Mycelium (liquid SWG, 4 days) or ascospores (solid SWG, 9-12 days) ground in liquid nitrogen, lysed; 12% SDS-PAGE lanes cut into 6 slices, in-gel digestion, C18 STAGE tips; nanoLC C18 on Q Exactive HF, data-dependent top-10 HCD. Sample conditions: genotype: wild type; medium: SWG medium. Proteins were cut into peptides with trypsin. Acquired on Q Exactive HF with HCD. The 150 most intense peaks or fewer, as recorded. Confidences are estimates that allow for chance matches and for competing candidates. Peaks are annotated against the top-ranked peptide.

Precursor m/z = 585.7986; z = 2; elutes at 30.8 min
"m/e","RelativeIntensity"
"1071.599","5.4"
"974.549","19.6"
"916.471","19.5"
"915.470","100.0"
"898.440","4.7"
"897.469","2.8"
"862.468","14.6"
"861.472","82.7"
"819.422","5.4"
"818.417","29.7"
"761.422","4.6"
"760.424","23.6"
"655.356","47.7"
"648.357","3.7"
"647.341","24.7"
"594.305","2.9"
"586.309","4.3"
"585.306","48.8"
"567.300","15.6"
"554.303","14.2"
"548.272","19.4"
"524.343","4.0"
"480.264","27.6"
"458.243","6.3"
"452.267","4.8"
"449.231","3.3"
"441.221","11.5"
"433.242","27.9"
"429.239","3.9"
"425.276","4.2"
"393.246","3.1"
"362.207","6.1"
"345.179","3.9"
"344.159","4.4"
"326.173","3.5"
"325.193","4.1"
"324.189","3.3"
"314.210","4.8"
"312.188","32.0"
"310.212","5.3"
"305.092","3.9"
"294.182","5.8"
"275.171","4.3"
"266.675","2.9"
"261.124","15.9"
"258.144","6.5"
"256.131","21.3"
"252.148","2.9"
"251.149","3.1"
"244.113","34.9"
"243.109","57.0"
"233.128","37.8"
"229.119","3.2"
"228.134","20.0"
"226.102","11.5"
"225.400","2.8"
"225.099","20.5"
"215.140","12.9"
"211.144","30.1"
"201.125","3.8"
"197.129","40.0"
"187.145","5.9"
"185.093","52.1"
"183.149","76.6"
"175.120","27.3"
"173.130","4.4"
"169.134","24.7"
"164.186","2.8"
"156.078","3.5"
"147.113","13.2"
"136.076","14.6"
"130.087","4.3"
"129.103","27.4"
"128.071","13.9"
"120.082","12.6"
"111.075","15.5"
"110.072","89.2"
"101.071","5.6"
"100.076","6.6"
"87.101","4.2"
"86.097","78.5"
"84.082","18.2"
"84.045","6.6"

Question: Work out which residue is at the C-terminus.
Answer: It is arginine (R).

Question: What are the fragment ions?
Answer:
175.120 y(1)+ +R
441.221 y(3)+ +EH
554.303 y(4)+ +L
655.356 y(5)+ +T
818.417 y(6)+ +Y
915.470 y(7)+ +P
458.243 y(7)++
128.071 b(1)+ +(+27.99)-V
185.093 b(2)+ +G
256.131 b(3)+ +A
897.469 y(7)-H2O+
898.440 y(7)-NH3+
449.231 y(7)-H2O++
100.076 a(1)+
228.134 a(3)+
187.145 internal-TL-CO
197.129 internal-TL-H2O
215.140 internal-TL
233.128 internal-PY-CO
261.124 internal-PY
84.045 immonium E-H2O
86.097 immonium L/I
110.072 immonium H
136.076 immonium Y
87.101 immonium L/I isotope
111.075 immonium H isotope
819.422 y(6)+ isotope
916.471 y(7)+ isotope

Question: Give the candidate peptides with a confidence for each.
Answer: (+27.99)-VGAPYTLEHR (fairly confident, 85%); none of these (doubtful, 15%)

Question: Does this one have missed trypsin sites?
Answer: None were missed.

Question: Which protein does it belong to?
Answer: Inorganic pyrophosphatase (SMACR_00229, A0A8S9A903), residues 99 to 108.

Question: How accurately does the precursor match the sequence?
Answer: The calculated m/z is 585.7987, so the error is -0.2 ppm.